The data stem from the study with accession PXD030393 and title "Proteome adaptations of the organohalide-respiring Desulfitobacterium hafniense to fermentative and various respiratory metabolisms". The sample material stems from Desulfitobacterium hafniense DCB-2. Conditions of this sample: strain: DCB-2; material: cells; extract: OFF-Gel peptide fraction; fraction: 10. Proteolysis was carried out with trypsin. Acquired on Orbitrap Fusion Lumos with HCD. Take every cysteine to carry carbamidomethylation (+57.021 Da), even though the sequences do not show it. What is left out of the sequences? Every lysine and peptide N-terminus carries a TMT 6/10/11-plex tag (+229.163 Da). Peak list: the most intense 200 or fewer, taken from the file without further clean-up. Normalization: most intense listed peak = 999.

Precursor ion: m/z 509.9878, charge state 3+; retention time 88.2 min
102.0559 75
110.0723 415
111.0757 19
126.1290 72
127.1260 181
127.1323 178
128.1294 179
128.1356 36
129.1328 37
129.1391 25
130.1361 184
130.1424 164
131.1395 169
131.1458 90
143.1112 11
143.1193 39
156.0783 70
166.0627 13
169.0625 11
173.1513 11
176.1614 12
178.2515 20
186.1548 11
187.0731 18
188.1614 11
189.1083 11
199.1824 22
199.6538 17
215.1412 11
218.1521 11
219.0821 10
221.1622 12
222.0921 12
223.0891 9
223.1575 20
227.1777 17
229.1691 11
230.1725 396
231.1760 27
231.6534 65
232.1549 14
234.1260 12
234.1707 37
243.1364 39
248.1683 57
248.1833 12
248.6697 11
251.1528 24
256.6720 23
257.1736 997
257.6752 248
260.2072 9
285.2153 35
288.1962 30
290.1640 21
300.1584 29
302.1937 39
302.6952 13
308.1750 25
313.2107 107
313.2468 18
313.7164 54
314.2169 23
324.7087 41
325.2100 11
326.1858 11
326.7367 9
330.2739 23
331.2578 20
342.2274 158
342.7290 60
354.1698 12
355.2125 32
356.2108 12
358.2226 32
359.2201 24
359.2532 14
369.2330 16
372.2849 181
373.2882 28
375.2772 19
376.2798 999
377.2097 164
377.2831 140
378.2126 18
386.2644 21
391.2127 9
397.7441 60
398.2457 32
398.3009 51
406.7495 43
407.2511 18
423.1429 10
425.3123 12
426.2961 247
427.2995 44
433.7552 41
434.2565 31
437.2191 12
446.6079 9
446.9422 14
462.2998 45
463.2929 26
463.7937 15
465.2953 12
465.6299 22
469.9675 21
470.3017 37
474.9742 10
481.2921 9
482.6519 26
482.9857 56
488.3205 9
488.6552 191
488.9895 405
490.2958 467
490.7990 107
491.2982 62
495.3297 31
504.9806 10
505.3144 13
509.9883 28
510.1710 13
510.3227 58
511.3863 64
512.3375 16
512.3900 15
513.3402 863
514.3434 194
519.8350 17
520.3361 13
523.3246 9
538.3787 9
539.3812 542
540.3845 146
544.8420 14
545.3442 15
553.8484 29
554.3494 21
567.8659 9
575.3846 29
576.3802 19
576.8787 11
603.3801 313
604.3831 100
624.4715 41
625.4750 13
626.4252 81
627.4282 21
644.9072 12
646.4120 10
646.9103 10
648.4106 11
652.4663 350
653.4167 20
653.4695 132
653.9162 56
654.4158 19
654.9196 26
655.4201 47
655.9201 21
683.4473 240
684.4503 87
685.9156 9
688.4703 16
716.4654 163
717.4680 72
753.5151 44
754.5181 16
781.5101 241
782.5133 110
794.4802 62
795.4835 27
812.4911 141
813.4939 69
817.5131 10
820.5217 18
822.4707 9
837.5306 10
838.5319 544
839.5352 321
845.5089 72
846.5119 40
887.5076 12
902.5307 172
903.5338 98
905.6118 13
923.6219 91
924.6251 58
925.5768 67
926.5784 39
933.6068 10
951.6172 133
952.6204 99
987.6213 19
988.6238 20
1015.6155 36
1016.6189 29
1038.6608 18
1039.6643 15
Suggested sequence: M[+15.9949]ILLEGLHK
Assignment confidence: very high, 99%
Modified residues: oxidation on M1; Elemental formula: C64[13C]8H124N14[15N]2O17S; Theoretical neutral mass: 1526.9260 Da; Precursor mass error: +10.2 ppm; Bonds covered: 8 of 8; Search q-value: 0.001; Protein: ABC transporter related (Dhaf_1042, B8FZM8); Taxon: Desulfitobacterium hafniense
Ions assigned:
102.0559 immonium E
110.0723 immonium H
111.0757 immonium H M+1
126.1290 tag reporter
127.1260 tag reporter
127.1323 tag reporter
128.1294 tag reporter
128.1356 tag reporter
129.1328 tag reporter
129.1391 tag reporter
130.1361 tag reporter
130.1424 tag reporter
131.1395 tag reporter
131.1458 tag reporter
169.0625 EG-H2O internal
187.0731 EG internal
199.1824 IL-CO internal
215.1412 LE-CO internal
223.1575 LH-CO internal
227.1777 IL internal
230.1725 intact tag
231.1760 intact tag M+1
243.1364 LE internal
251.1528 LH internal
257.1736 y2++
257.6752 y2++ M+1
300.1584 LEG internal
308.1750 GLH internal
313.7164 y3++
314.2169 y3++ M+1
342.2274 y4++
342.7290 y4++ M+1
359.2532 y1-NH3
376.2798 y1
377.2097 b1
377.2831 y1 M+1
378.2126 b1 M+1
397.7441 y5-H2O++
398.2457 y5-H2O++ M+1
406.7495 y5++
407.2511 y5++ M+1
426.2961 b2-CH4SO
427.2995 b2-CH4SO M+1
437.2191 EGLH internal
462.2998 a2
463.2929 y6++
463.7937 y6++ M+1
488.6552 parent-CH4SO+++
490.2958 b2
491.2982 b2 M+1
495.3297 y2-H2O
509.9883 parent+++
513.3402 y2
514.3434 y2 M+1
519.8350 y7++
520.3361 y7++ M+1
539.3812 b3-CH4SO
540.3845 b3-CH4SO M+1
567.8659 y8-NH3++
575.3846 a3
576.3802 y8++
576.8787 y8++ M+1
603.3801 b3
604.3831 b3 M+1
626.4252 y3
627.4282 y3 M+1
652.4663 b4-CH4SO
653.4695 b4-CH4SO M+1
683.4473 y4
684.4503 y4 M+1
688.4703 a4
716.4654 b4
717.4680 b4 M+1
781.5101 b5-CH4SO
782.5133 b5-CH4SO M+1
794.4802 y5-H2O
795.4835 y5-H2O M+1
812.4911 y5
813.4939 y5 M+1
817.5131 a5
838.5319 b6-CH4SO
839.5352 b6-CH4SO M+1
845.5089 b5
846.5119 b5 M+1
902.5307 b6
903.5338 b6 M+1
925.5768 y6
926.5784 y6 M+1
951.6172 b7-CH4SO
952.6204 b7-CH4SO M+1
987.6213 a7
988.6238 a7 M+1
1015.6155 b7
1016.6189 b7 M+1
1038.6608 y7
1039.6643 y7 M+1